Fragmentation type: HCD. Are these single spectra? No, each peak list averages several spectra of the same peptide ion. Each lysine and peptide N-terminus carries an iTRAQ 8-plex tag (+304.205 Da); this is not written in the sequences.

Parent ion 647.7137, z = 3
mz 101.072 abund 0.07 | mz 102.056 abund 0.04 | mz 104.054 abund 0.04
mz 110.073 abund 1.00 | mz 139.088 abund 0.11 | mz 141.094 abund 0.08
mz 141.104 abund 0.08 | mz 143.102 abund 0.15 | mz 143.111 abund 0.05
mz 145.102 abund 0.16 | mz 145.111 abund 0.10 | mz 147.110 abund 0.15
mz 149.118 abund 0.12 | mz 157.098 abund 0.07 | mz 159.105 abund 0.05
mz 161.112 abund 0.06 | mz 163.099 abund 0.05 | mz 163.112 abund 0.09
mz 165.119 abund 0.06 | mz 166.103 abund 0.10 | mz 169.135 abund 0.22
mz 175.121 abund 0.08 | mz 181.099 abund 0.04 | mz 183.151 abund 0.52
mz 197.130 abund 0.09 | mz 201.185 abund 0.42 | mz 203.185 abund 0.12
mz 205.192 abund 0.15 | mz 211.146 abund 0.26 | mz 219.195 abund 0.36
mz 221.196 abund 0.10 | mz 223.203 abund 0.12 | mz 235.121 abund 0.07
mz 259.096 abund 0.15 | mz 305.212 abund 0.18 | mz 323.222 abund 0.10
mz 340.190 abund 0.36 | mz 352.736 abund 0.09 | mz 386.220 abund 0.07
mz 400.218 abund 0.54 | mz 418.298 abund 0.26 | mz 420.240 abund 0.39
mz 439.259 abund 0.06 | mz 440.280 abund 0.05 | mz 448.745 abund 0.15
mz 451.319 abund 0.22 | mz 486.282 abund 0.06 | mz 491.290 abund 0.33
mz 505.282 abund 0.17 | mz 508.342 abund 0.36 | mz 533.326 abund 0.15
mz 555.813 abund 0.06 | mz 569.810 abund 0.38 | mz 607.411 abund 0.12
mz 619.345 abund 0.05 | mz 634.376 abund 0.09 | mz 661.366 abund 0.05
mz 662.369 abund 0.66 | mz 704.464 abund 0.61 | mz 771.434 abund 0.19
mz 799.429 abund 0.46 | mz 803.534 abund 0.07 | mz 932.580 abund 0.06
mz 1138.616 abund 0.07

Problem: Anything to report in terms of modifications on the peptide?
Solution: No, none to report.

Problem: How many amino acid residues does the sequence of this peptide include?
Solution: Length: 12 residues.

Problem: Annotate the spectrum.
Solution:
451.319 → y1
508.342 → y2
607.411 → y3
704.464 → y4
352.736 → y4²⁺
803.534 → y5
932.580 → y6
420.240 → b1
533.326 → b2
662.369 → b3
799.429 → b4
400.218 → b4²⁺
448.745 → b5²⁺
505.282 → b6²⁺
1138.616 → b7
569.810 → b7²⁺
619.345 → b8²⁺
634.376 → a3
771.434 → a4
157.098 → int VG
169.135 → int VP-CO
183.151 → int PI-CO
197.130 → int VP
211.146 → int PI
235.121 → int HP
340.190 → int PIE
439.259 → int PIEV
102.056 → Imm-E
110.073 → Imm-H
305.212 → intact tag

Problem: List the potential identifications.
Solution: DLEHPIEVPVGK [high]